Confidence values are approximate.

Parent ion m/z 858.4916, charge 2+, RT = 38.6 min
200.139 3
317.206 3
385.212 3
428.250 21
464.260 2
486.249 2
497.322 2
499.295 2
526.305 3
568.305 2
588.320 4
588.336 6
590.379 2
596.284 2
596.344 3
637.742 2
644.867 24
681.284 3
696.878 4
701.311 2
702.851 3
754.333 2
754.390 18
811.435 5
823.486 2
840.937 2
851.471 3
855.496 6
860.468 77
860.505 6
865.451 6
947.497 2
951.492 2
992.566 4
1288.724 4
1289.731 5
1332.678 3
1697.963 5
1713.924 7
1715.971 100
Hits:
* AKIDPPLASSFITTVR (60%)
Peak labels: 1715.971 is precursor | 644.867 is y12 2+ | 428.250 is b4 | 1289.731 is y12 isotope | 1288.724 is y12 | 200.139 is b2 | 596.344 is y11 2+

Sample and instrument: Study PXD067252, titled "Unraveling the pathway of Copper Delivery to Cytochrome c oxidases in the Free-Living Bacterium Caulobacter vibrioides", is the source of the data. Species sampled: Caulobacter vibrioides NA1000. The sample: strain: NA1000; material: whole cells. Peptides were generated by digestion with trypsin. These spectra were measured on timsTOF Pro.